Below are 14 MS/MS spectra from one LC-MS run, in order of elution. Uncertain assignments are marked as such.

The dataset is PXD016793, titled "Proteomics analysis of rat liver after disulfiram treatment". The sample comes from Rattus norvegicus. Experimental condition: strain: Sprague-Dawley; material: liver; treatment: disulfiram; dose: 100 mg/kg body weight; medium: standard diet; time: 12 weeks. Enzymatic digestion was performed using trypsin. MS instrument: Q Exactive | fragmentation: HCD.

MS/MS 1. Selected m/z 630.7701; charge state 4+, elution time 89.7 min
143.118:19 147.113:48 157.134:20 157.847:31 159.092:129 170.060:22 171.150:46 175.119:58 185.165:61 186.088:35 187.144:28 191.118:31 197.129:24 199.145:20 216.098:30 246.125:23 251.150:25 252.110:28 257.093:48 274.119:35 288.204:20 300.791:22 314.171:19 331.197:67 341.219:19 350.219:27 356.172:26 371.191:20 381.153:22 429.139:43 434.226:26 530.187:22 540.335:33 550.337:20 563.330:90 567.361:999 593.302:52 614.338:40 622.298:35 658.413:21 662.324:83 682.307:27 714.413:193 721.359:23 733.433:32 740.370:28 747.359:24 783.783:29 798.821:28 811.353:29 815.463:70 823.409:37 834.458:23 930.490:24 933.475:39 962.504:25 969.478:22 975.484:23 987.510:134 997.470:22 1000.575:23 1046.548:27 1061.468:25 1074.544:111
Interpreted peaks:
147.113	y1
434.226	y4
682.307	y6
811.353	y7
783.783	y13++
350.219	b3
593.302	b5
740.370	b6
798.821	b13++
823.409	b7-H2O
185.165	a2
Leading candidate: VIHNEFTLGEEC[+57.0215]ELETM[+15.9949]TGEK + a calcium ion in place of two protons (+37.947 Da) (site open)
Certainty: possible
Not ruled out: none found

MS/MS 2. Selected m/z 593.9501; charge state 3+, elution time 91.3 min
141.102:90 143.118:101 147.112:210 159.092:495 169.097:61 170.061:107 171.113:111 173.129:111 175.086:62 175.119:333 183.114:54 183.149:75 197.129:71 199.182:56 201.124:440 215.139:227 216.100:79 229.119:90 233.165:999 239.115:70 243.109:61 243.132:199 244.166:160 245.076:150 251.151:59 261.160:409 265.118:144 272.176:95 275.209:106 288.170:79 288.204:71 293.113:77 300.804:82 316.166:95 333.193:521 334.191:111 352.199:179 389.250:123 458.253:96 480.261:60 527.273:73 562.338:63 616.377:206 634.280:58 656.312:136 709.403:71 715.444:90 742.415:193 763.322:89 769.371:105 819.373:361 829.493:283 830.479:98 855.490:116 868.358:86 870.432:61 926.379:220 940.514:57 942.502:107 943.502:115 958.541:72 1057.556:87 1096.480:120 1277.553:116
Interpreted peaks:
147.112	y1
275.209	y2
769.371	y6
870.432	y7
1277.553	y10
261.160	b2
1096.480	y9-H2O
233.165	a2
Leading candidate: LFLEYT[+27.9949]DTSYEDKK
Certainty: unlikely
Not ruled out: LFLEYTDT[+27.9949]SYEDKK [unlikely]
The fragments leave the site open.

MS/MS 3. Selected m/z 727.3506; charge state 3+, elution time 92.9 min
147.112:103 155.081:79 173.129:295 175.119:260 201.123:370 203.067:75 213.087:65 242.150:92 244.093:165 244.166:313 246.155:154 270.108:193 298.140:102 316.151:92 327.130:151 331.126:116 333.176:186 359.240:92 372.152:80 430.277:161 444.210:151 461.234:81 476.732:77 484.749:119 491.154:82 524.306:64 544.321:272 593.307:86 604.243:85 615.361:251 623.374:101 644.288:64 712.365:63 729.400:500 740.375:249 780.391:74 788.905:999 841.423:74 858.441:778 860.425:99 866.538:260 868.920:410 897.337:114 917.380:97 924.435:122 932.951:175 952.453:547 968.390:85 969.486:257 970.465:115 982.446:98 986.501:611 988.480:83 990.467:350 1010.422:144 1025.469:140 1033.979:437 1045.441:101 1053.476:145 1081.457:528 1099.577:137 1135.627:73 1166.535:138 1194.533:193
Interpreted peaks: -
Leading candidate: not identified

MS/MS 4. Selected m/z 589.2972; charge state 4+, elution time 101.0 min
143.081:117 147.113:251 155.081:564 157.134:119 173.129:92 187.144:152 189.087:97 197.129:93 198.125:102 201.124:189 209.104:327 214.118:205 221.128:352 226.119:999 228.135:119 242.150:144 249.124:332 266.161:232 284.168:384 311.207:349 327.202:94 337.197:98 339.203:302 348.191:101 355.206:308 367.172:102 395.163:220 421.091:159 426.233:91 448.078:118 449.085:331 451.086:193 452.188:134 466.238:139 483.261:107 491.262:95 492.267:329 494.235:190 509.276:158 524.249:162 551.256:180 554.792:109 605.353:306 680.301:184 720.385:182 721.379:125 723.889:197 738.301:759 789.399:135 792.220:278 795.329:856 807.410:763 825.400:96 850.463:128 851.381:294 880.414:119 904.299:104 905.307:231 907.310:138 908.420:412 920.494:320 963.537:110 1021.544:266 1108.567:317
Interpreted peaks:
147.113	y1
284.168	y2
355.206	y3
492.267	y4
605.353	y5
720.385	y6
807.410	y7
920.494	y8
1021.544	y9
1108.567	y10
554.792	y10++
723.889	y14++
143.081	b2
452.188	b4
551.256	b5
680.301	b6
795.329	b7
908.420	b8
266.161	y2-H2O
337.197	y3-H2O
789.399	y7-H2O
494.235	b9-H2O++
880.414	a8
226.119	int(PGA)
242.150	int(GAL)
339.203	int(LPGA)
426.233	int(PGALS)
Leading candidate: AADH[+57.0215]VEDLPGALSTLSDLHAHK
Certainty: possible
Not ruled out: [+57.0215]-AADHVEDLPGALSTLSDLHAHK [unlikely]
The fragments leave the site open.

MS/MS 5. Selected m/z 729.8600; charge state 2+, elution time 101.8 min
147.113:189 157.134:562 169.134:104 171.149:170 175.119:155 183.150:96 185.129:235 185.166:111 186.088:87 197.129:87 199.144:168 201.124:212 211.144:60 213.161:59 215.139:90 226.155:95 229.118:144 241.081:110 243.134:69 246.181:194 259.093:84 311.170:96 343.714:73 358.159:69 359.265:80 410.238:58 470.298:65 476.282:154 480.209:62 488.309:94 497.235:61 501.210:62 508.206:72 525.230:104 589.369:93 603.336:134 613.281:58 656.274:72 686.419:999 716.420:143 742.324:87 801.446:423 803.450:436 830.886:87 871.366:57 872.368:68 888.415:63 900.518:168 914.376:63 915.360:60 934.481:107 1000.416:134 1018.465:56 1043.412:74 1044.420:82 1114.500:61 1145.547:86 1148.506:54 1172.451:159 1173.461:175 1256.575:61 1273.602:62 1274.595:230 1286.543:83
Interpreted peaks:
147.113	y1
246.181	y2
359.265	y3
488.309	y4
603.336	y5
716.420	y6
803.450	y7
934.481	y8
1145.547	y10
1274.595	y11
185.129	b2
525.230	b5
656.274	b6
470.298	y4-H2O
1256.575	y11-H2O
508.206	b5-NH3
157.134	a2
497.235	a5
358.159	int(LDE)
Leading candidate: ALENN[-17.0265]MSLDEIVK
Certainty: unlikely
Not ruled out: ALEN[-17.0265]NMSLDEIVK [unlikely]
The fragments leave the site open.

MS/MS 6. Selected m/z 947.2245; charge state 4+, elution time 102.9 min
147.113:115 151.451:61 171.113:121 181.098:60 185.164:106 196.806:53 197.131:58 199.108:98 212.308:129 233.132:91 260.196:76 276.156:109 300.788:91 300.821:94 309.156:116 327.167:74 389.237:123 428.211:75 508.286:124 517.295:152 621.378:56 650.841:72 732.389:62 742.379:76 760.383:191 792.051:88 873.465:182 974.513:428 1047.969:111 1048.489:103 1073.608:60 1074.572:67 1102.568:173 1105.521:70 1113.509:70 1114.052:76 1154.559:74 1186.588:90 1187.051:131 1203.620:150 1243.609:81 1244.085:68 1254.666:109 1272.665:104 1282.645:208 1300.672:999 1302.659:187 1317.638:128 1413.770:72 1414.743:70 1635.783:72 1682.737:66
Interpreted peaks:
147.113	y1
276.156	y2
389.237	y3
517.295	y5
760.383	y7
873.465	y8
1102.568	y10
1203.620	y11
1300.672	y12
650.841	y12++
1413.770	y13
508.286	b5
621.378	b6
974.513	b9
1317.638	b12
1187.051	b23++
1243.609	b24++
742.379	y7-H2O
1186.588	y11-NH3
1282.645	y12-H2O
185.164	a2
171.113	int(PT-CO)
181.098	int(PT-H2O)
199.108	int(PT)
309.156	int(PTQ-H2O)
327.167	int(PTQ)
428.211	int(PTQT)
Leading candidate: VISHAISEHVEDAGVHSGDATLM[+15.9949]LPTQTIS[+27.9949]QGAIEK
Certainty: unlikely
Not ruled out: none found

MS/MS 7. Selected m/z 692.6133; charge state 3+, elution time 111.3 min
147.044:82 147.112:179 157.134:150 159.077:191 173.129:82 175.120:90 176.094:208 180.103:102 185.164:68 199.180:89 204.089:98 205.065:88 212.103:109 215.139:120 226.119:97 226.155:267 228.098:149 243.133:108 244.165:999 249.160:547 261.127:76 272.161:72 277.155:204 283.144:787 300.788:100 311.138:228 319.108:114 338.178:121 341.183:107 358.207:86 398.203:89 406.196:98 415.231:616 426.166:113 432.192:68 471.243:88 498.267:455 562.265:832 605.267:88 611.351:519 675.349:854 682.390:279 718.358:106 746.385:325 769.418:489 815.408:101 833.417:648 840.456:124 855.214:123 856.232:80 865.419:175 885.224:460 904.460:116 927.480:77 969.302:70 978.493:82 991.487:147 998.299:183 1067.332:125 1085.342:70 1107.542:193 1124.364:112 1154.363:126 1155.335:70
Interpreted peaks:
147.112	y1
244.165	y2
358.207	y3
415.231	y4
562.265	y5
675.349	y6
338.178	y6++
746.385	y7
833.417	y8
904.460	y9
991.487	y10
311.138	b2
426.166	b3
885.224	b7
1085.342	b9
226.155	y2-H2O
341.183	y3-NH3
398.203	y4-NH3
498.267	y5-CH4SO
611.351	y6-CH4SO
682.390	y7-CH4SO
769.418	y8-CH4SO
815.408	y8-H2O
840.456	y9-CH4SO
1067.332	b9-H2O
1154.363	b10-H2O
283.144	a2
159.077	int(SA)
205.065	int(M[+15.9949]G)
212.103	int(NP)
261.127	int(IM[+15.9949])
272.161	int(SAI)
319.108	int(M[+15.9949]GN)
432.192	int(IM[+15.9949]GN)
Leading candidate: YFDSFGDLSSASAIM[+15.9949]GNPK with an iron(III) ion in place of three protons (+52.911 Da); the site is not settled
Certainty: probable
Not ruled out: none found

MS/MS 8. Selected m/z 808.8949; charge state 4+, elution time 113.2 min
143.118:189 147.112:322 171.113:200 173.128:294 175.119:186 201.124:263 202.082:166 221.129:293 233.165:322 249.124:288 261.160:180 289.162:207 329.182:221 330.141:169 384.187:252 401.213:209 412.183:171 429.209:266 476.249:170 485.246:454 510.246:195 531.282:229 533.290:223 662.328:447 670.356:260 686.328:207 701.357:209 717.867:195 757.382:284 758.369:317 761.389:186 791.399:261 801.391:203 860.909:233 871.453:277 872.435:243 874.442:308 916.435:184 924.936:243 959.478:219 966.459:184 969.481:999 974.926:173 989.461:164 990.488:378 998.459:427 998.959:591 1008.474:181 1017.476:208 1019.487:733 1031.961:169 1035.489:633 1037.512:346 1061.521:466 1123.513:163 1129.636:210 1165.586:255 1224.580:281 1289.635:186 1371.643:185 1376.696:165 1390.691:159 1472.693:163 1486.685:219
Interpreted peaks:
147.112	y1
533.290	y5
670.356	y6
801.391	y7
872.435	y8
969.481	y9
1486.685	y14
261.160	b2
485.246	b4
758.369	b6
871.453	b7
1008.474	b17++
1371.643	y13-H2O
686.328	y13-H2O++
1123.513	y20-NH3++
233.165	a2
Leading candidate: FLSHC[+57.0215]LLVTLAC[+57.0215]HH[+57.0215]PGDFTPAMHASLDK
Certainty: unlikely
Not ruled out: FLSHC[+57.0215]LLVTLAC[+57.0215]H[+57.0215]HPGDFTPAMHASLDK [unlikely]
The fragments leave the site open.

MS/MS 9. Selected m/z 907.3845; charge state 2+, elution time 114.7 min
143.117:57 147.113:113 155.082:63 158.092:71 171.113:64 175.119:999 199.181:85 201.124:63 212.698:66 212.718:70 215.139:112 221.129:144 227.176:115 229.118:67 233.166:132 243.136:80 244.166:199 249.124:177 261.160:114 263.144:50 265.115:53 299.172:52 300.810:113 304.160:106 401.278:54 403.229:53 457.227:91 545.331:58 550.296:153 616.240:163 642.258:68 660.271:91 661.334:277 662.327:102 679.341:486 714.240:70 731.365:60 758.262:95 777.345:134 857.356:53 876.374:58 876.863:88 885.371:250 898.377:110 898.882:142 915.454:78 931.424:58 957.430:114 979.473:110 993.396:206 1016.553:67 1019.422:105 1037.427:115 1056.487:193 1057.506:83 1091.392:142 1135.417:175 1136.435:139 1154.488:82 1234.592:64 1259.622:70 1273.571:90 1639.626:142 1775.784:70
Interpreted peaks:
175.119	y1
304.160	y2
403.229	y3
550.296	y4
679.341	y5
957.430	y7
1056.487	y8
249.124	b2
758.262	b6
1135.417	b9
1639.626	b13
158.092	y1-NH3
661.334	y5-H2O
777.345	y6-NH3
1154.488	y9-NH3
221.129	a2
898.377	precursor-H2O++
898.882	precursor-NH3++
201.124	int(VE-CO)
229.118	int(VE)
Leading candidate: TFVQEDVYDEFVER and a calcium ion in place of two protons (+37.947 Da), position not fixed by the fragments
Certainty: probable
Not ruled out: none found

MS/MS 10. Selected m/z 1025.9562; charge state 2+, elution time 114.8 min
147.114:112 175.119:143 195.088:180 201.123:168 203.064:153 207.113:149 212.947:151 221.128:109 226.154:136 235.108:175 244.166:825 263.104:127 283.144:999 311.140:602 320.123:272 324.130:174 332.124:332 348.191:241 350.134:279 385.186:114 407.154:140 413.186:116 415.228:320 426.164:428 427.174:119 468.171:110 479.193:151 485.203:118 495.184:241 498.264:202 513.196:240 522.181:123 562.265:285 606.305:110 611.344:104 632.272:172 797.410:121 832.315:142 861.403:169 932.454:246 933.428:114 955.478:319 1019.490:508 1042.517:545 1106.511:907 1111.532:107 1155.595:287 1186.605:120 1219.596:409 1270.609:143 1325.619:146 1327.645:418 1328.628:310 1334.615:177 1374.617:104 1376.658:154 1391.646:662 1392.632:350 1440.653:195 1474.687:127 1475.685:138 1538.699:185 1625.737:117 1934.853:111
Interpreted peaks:
147.114	y1
244.166	y2
415.228	y4
562.265	y5
861.403	y8
932.454	y9
1019.490	y10
1106.511	y11
1219.596	y12
1334.615	y13
1391.646	y14
1538.699	y15
1625.737	y16
311.140	b2
426.164	b3
513.196	b4
832.315	b7
226.154	y2-H2O
498.264	y5-CH4SO
797.410	y8-CH4SO
955.478	y10-CH4SO
1042.517	y11-CH4SO
1155.595	y12-CH4SO
1327.645	y14-CH4SO
1374.617	y14-NH3
495.184	b4-H2O
283.144	a2
485.203	a4
201.123	int(LS)
203.064	int(DS)
207.113	int(SF-CO)
235.108	int(SF)
263.104	int(FD)
320.123	int(FGD)
332.124	int(FDS-H2O)
350.134	int(FDS)
407.154	int(DSFG)
Leading candidate: YFDSFGDLSSAS[+27.9949]AIM[+15.9949]GNPK
Certainty: probable
Not ruled out: none found

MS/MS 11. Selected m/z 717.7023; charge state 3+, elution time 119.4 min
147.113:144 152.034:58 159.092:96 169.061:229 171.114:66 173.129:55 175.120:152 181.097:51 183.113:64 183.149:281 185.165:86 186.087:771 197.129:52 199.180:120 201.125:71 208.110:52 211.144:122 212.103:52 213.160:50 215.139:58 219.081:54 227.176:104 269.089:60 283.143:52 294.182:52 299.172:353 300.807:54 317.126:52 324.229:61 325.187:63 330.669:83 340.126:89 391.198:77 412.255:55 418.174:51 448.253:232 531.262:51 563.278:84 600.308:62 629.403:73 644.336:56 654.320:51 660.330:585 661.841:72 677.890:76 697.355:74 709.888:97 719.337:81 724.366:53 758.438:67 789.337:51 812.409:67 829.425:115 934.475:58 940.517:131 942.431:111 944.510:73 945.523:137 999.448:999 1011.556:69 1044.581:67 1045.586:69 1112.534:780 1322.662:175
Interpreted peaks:
175.120	y1
448.253	y4
563.278	y5
660.330	y6
330.669	y6++
942.431	y10
999.448	y11
1112.534	y12
1322.662	y14
661.841	y14++
186.087	b2
299.172	b3
412.255	b4
644.336	b6
829.425	b8
169.061	b2-NH3
171.114	int(IG)
183.149	int(PI-CO)
197.129	int(LT-H2O)
199.180	int(IL-CO)
211.144	int(PI)
212.103	int(NP)
215.139	int(LT)
227.176	int(IL)
269.089	int(GN[-17.0265]GG)
283.143	int(ANP)
317.126	int(MAN)
324.229	int(PII)
325.187	int(NPI)
418.174	int(TMAN)
Leading candidate: GQILTMANPIIGN[-17.0265]GGAPDTTAR
Certainty: likely
Not ruled out: none found

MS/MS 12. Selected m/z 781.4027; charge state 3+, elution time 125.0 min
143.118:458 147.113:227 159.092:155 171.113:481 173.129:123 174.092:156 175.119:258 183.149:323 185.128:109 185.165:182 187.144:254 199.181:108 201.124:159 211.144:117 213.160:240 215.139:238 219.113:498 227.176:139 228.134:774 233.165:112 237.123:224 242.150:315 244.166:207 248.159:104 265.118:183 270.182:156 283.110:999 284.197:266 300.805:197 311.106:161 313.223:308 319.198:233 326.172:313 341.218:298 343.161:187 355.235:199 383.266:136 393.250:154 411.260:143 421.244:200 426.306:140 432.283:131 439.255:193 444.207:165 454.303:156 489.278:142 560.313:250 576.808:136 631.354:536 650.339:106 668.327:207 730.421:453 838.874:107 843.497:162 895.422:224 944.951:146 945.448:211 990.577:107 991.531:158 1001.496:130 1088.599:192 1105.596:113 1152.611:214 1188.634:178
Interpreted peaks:
147.113	y1
248.159	y2
319.198	y3
432.283	y4
838.874	y13++
895.422	y14++
944.951	y15++
1001.496	y16++
171.113	b2
228.134	b3
341.218	b4
454.303	b5
143.118	a2
313.223	a4
426.306	a5
242.150	int(AGL)
284.197	int(GLL)
355.235	int(AGLL)
383.266	int(GLLV)
159.092	W immonium
945.448	y15++ isotope
Leading candidate: VAGLLVLNYS[+27.9949]HDYNHWLATK
Certainty: likely
Not ruled out: none found

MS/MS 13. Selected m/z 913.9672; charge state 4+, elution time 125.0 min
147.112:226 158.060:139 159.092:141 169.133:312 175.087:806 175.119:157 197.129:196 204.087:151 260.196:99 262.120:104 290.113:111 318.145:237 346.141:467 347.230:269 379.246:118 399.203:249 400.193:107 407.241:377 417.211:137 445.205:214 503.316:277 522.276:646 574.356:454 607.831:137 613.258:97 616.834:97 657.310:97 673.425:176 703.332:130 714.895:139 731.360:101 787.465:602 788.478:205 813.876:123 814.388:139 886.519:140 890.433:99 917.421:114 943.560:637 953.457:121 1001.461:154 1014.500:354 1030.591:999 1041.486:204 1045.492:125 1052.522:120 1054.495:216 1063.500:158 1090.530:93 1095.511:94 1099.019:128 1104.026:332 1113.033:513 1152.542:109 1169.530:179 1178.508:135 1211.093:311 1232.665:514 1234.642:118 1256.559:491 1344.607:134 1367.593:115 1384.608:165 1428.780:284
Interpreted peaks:
147.112	y1
260.196	y2
347.230	y3
503.316	y5
574.356	y6
673.425	y7
787.465	y8
943.560	y10
1030.591	y11
1232.665	y12
616.834	y12++
1428.780	y14
714.895	y14++
407.241	b4
890.433	b16++
1063.500	b20++
1113.033	b21++
1211.093	b23++
607.831	y12-H2O++
1090.530	y22-NH3++
1054.495	b20-H2O++
1104.026	b21-H2O++
1152.542	b22-H2O++
379.246	a4
169.133	int(VP-CO)
197.129	int(VP)
262.120	int(W[+15.9949]S-CO)
290.113	int(W[+15.9949]S)
399.203	int(PVW[+15.9949])
159.092	W immonium
Leading candidate: LGVHPLSC[+57.0215]HGWVLGEHGDSSVPVW[+15.9949]SGVNVAGVSLK
Certainty: possible
Not ruled out: none found

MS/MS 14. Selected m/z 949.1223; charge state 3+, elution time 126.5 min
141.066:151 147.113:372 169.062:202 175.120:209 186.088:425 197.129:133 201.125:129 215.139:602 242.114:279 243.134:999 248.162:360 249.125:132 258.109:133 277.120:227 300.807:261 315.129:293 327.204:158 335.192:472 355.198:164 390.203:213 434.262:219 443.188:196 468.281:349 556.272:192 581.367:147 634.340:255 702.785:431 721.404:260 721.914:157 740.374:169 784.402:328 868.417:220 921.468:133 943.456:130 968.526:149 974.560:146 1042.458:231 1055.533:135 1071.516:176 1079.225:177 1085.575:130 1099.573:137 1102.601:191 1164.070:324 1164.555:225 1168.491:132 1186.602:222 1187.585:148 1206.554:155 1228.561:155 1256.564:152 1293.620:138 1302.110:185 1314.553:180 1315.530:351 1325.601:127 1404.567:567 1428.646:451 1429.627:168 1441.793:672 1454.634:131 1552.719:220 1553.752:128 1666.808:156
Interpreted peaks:
147.113	y1
248.162	y2
335.192	y3
434.262	y4
634.340	y6
974.560	y9
1102.601	y10
1441.793	y13
721.404	y13++
1071.516	y19++
1164.070	y21++
1302.110	y23++
868.417	y23+++
243.134	b2
390.203	b3
1404.567	b12
1206.554	b21++
1085.575	y10-NH3
1293.620	y23-NH3++
215.139	a2
943.456	precursor-NH3+++
186.088	int(GQ)
249.125	int(EF-CO)
277.120	int(EF)
315.129	int(EGQ)
Leading candidate: IEFEGQSVDFVDPNKQNLIAEVSTK and a calcium ion in place of two protons (+37.947 Da), position not fixed by the fragments
Certainty: probable
Not ruled out: none found